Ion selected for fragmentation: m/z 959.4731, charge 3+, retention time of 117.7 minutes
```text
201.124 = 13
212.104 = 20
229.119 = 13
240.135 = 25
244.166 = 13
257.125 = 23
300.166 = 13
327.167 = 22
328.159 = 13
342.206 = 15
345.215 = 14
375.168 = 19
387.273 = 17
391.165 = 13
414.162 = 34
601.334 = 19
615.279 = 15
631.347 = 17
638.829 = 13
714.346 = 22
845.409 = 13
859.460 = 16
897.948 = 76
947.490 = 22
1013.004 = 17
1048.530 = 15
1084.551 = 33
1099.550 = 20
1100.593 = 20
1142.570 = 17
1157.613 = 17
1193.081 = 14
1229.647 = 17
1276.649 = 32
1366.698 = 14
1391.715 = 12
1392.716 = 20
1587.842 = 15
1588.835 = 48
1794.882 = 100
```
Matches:
#1 VSASFTSTAMVPETTHEAAVIDEDVLR - 90%
Theoretical neutral mass: 2875.3910 Da | Error: +2.3 ppm | Cleavages seen: 12 of 26 | Protein match: RING-type E3 ubiquitin-protein ligase PPIL2 (Ppil2, Q9D787) | Protein positions: 246-272 | Species: Mus musculus | Precursor neutral mass: 2875.397 Da | Order taken from the database: V1-F5, S7-T8, P12-T15, A18-V20, I21-D22, E23-D24, V25-R27
Marked peaks: 387.273 (y3 +VLR); 631.347 (y5 +ED); 859.460 (y7 +ID); 1100.593 (y10 +AAV); 1229.647 (y11 +E); 1366.698 (y12 +H); 1794.882 (y16); 897.948 (y16(2+)); 947.490 (y17(2+) +V); 1013.004 (y18(2+) +M); 1048.530 (y19(2+) +A); 1142.570 (y21(2+) +ST); 1193.081 (y22(2+) +T); 240.135 (b3-H2O); 327.167 (b4-H2O); 201.124 (int(ID-CO)); 229.119 (int(ID)); 391.165 (int(STAM))

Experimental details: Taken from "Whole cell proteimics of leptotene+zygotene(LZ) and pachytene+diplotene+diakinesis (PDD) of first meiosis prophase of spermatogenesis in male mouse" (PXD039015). The sample was sourced from Mus musculus. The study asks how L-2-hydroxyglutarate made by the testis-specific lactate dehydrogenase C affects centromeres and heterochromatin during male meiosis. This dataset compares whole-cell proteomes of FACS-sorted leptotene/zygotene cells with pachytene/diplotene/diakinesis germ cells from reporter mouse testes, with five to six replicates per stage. The peptides result from digestion with trypsin. Fragmentation was carried out by HCD, with Q Exactive Plus as the instrument.